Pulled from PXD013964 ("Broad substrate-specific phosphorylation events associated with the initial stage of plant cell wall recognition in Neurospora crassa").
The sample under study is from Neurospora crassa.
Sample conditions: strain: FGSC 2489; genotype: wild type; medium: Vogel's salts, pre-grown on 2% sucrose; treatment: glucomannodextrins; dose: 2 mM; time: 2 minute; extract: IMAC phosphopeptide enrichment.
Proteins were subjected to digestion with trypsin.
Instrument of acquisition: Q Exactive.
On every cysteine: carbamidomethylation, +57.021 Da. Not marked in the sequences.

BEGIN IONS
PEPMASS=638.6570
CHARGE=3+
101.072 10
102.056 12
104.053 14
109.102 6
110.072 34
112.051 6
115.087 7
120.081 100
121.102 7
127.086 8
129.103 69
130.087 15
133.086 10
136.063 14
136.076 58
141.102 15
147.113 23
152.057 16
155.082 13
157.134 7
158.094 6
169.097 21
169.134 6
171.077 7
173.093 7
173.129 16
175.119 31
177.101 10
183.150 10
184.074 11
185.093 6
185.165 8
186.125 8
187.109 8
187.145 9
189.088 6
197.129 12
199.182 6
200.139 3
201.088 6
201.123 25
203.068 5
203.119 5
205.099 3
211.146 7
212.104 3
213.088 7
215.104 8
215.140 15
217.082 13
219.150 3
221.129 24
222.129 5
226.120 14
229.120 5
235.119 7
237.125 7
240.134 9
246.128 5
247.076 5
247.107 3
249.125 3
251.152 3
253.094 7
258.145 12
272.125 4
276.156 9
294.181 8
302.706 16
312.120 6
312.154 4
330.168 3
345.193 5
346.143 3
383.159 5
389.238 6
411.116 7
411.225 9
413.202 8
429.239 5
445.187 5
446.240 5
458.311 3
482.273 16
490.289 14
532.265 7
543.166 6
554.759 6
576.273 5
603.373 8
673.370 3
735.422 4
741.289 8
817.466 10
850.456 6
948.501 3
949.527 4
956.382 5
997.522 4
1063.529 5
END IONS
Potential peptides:
  TDITYPAGFMDVITIEK	high, 99%
PTMs: none
Precursor mass error: -0.0 ppm
Matched intensity: 38%
Backbone bonds with an ion: 9 of 16
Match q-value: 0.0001
Protein match: 40S ribosomal protein S4 (NCU02181, Q7SE03)
Protein positions: 78-94
Taxon: Neurospora crassa
Order not fixed by the main ion series: T1-D2, T4-F9, D11-V12
Fragment ions:
102.056	Imm-E
104.053	Imm-M
120.081	Imm-F
129.103	y1-H2O
130.087	y1-NH3
136.076	Imm-Y
147.113	y1
189.088	a2
217.082	b2
226.120	internal-PAG
258.145	y2-H2O
276.156	y2
312.154	b3-H2O
330.168	b3
346.143	internal-MDV
389.238	y3
413.202	b4-H2O
490.289	y4
576.273	b5-H2O
603.373	y5
817.466	y7
948.501	y8